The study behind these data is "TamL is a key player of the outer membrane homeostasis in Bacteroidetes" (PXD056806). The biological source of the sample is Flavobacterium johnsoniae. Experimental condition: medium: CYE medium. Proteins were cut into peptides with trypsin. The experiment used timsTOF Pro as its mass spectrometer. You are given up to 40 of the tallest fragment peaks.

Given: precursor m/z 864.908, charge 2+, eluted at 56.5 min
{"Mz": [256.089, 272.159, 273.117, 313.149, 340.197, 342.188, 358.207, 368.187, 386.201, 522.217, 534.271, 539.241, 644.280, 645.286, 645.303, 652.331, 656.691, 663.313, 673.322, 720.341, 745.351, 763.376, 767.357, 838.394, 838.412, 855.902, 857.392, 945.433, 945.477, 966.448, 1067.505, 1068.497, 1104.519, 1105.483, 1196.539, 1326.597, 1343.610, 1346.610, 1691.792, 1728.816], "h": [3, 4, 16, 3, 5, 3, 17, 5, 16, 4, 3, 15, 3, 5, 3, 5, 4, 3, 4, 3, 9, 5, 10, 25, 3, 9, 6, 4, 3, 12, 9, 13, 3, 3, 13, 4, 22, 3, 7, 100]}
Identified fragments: 539.241: y(4) | 652.331: y(5) | 767.357: y(6) | 838.394: y(7) | 966.448: y(8) | 1067.505: y(9) | 1196.539: y(10) | 1343.610: y(11) | 273.117: b(3) | 386.201: b(4) | 763.376: b(7) | 522.217: y(4)-17 | 1326.597: y(11)-17 | 663.313: y(11)-18^2 | 720.341: y(12)-17^2 | 256.089: b(3)-17 | 368.187: b(4)-18 | 645.286: b(6)-17 | 745.351: b(7)-18 | 945.433: b(9)-17 | 358.207: a(4) | 855.902: p-18^2 | 1728.816: p
Candidate: TNGIFQ(deam)TQADIDNYK - confident
Formula: C75H113N19O28
Monoisotopic mass: 1727.8002 Da
Cleavages seen: 9 of 14
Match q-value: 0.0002
Measured neutral mass: 1727.801 Da